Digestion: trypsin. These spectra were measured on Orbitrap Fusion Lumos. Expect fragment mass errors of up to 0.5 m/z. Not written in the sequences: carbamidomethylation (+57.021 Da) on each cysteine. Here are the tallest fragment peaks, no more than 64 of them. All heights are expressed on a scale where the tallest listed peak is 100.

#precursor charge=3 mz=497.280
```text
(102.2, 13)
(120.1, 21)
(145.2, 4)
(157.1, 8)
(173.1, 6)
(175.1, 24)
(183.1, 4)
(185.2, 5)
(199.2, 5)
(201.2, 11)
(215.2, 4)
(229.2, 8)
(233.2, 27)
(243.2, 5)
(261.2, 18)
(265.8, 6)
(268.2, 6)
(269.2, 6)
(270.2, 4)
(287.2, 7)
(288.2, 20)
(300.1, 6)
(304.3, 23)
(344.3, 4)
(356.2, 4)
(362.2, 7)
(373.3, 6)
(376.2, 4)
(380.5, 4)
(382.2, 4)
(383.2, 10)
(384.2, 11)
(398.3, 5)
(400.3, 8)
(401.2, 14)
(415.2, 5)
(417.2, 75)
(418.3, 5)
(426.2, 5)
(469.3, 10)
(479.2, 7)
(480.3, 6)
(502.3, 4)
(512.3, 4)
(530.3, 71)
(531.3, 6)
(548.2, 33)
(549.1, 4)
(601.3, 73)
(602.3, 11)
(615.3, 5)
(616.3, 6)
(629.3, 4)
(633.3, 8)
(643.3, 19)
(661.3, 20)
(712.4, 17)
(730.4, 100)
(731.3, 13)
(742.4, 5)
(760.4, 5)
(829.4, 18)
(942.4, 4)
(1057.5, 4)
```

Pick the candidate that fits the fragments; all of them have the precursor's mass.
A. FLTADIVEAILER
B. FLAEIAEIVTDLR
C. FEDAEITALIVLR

Answer A: FLTADIVEAILER. Matching b and y ions: 17 for A, 4 for B and 2 for C.

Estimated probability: 99%
Peak annotations:
immonium F	120.1
y1-H2O	157.1
y1	175.1
a2	233.2
b2-H2O	243.2
b2	261.2
y2-NH3	287.2
y2	304.3
b3-H2O	344.3
b3	362.2
y3-NH3	400.3
y3	417.2
y3 isotope	418.3
y4-H2O	512.3
y4	530.3
y4 isotope	531.3
b5	548.2
b5 isotope	549.1
y5	601.3
y5 isotope	602.3
y11 2+	615.3
a6	633.3
b6-H2O	643.3
b6	661.3
y6-H2O	712.4
y6	730.4
y6 isotope	731.3
b7-H2O	742.4
b7	760.4
y7	829.4
y9	1057.5